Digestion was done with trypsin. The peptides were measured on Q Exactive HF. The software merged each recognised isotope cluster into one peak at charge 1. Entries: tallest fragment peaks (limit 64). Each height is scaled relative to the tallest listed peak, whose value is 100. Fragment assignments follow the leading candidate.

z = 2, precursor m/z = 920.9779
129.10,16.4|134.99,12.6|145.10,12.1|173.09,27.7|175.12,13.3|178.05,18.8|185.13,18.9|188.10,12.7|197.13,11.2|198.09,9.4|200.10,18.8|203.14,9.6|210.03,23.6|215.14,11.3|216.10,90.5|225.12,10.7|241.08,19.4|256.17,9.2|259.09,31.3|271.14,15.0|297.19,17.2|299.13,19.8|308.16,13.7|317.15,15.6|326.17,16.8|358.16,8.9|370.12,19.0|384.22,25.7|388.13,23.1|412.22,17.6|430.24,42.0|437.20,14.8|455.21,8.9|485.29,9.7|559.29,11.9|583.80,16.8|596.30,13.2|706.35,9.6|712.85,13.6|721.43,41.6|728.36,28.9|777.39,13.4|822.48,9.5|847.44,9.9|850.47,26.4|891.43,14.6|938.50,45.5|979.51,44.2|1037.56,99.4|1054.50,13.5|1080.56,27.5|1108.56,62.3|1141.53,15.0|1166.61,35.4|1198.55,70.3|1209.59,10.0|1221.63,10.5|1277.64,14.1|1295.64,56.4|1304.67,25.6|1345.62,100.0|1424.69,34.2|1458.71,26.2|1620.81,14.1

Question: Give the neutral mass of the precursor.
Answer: Taking the proton mass 1.00728 off the m/z and then multiplying by 2 gives 1839.941 Da.

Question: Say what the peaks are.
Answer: 185.13 y2-H2O, 188.10 a2, 198.09 b2-H2O, 203.14 y2, 216.10 b2, 297.19 int PAK, 299.13 b3-H2O, 317.15 b3, 326.17 int DPL, 358.16 int VEE, 370.12 int EEE-H2O, 388.13 int EEE, 412.22 int PAKD, 583.80 b11^2, 596.30 b6-NH3, 712.85 b13^2, 728.36 b7, 938.50 b9, 1037.56 b10, 1166.61 b11, 1277.64 b12-H2O, 1295.64 b12, 1424.69 b13, 1620.81 b15-H2O

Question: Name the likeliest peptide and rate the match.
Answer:
#1 NTTPAKDPLVEEELTAL: 99%